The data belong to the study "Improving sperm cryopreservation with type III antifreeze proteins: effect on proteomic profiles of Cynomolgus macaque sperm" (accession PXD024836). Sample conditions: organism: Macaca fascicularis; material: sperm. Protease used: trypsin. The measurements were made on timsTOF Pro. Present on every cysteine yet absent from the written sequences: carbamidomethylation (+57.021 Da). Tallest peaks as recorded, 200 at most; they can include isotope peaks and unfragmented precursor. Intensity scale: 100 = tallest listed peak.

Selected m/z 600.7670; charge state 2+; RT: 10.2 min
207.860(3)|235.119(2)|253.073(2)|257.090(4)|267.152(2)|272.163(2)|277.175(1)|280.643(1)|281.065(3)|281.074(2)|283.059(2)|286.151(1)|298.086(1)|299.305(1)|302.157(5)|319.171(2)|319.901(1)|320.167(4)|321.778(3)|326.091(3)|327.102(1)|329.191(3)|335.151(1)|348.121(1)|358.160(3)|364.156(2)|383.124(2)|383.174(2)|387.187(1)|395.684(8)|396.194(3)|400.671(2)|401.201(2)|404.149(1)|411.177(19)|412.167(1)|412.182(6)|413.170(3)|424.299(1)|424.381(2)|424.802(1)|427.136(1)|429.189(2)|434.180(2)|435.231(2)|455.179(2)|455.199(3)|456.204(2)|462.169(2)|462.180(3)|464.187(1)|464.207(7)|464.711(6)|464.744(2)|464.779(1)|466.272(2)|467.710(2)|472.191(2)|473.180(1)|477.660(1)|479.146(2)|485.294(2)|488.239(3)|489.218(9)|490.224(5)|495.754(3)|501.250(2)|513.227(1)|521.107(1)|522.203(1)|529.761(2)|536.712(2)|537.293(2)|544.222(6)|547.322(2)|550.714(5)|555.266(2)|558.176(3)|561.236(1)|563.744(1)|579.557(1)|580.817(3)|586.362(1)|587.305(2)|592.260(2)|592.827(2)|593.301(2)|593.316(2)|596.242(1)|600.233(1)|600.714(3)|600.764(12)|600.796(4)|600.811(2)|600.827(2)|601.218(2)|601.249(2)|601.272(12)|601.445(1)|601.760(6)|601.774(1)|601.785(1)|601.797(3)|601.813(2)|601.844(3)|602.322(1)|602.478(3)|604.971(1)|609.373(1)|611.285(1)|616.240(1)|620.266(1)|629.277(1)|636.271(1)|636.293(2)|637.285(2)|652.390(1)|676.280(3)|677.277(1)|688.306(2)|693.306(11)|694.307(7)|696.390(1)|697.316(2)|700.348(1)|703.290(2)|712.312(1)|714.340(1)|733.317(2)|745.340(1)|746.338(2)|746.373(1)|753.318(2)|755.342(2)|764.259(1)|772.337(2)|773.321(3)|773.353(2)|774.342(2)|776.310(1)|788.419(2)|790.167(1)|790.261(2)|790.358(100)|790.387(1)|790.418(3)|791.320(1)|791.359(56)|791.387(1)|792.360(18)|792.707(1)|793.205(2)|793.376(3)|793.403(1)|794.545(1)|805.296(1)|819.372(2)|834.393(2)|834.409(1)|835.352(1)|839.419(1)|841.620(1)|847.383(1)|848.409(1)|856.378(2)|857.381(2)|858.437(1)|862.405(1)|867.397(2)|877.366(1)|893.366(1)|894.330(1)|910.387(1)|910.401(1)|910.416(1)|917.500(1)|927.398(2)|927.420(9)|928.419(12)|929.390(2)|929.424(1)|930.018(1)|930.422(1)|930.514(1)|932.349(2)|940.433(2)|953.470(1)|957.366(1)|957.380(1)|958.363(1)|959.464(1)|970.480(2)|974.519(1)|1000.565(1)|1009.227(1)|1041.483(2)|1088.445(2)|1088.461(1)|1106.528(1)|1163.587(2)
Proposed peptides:
- ICHPGFCPGR (0.99)
Modifications: only the fixed ones; Monoisotopic mass: 1199.5328 Da; Precursor neutral mass: 1199.519 Da; Termini: one end was not made by the enzyme; Residues the ladder does not order: P8-R10
Peak assignments: 790.358 -> y7+ | 411.177 -> b3+ | 600.764 -> precursor++ | 693.306 -> y6+ | 927.420 -> y8+ | 489.218 -> y4+ | 395.684 -> y7++ | 694.307 -> y6+ isotope | 464.207 -> y8++ | 544.222 -> y9++ | 412.182 -> b3+ isotope | 464.711 -> y8++ isotope | 490.224 -> y4+ isotope | 676.280 -> y6-NH3+ | 329.191 -> y3+ | 636.293 -> y5+ | 472.191 -> y4-NH3+ | 592.260 -> precursor-NH3++ | 910.387 -> y8-NH3+ | 712.312 -> b6+